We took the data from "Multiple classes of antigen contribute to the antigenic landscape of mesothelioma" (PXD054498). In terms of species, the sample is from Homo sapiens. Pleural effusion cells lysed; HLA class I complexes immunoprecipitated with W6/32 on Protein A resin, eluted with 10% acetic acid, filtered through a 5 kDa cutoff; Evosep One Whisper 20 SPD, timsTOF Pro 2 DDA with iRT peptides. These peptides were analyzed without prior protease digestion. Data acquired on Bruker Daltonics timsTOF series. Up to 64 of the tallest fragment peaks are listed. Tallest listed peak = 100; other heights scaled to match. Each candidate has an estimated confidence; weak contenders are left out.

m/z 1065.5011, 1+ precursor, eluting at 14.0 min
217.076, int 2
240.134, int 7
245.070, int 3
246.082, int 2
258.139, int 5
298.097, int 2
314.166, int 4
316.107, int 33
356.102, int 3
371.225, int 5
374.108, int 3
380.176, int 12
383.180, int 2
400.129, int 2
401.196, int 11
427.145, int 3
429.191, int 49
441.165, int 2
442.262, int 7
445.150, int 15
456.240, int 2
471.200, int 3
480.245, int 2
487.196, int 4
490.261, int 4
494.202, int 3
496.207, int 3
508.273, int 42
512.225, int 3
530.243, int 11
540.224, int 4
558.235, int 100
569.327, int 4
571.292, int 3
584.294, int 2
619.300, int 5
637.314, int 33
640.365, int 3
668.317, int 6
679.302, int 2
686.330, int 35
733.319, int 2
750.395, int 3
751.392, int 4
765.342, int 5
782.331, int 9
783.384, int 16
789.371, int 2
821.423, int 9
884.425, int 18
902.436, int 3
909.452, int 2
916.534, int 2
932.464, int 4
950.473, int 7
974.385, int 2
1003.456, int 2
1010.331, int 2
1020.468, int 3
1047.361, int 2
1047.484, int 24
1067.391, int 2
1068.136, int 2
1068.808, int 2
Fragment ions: y3+ at 380.18 | y4+ at 508.27 | y5+ at 637.31 | y6+ at 750.40 | y7+ at 821.42 | y8+ at 950.47 | b2+ at 245.07 | b3+ at 316.11 | b4+ at 429.19 | b5+ at 558.24 | b6+ at 686.33 | b7+ at 783.38 | b8+ at 884.43 | y4-H2O+ at 490.26 | y5-H2O+ at 619.30 | y8-H2O+ at 932.46 | b5-H2O+ at 540.22 | b6-H2O+ at 668.32 | a2+ at 217.08 | a4+ at 401.20 | a5+ at 530.24 | p-H2O+ at 1047.48 | internal EK-H2O at 240.13 | internal EK at 258.14 | internal EAI at 314.17 | internal IEK at 371.23 | internal AIEK at 442.26 | internal EKPT at 456.24
Candidates:
#1 DEAIEKPTY - 99%
Mass error: -8.2 ppm | Explained intensity: 81% | From protein: Actin-related protein 3 (ACTR3, P61158) | Location: 64-72 | Species: Homo sapiens | Neutral mass: 1064.494 Da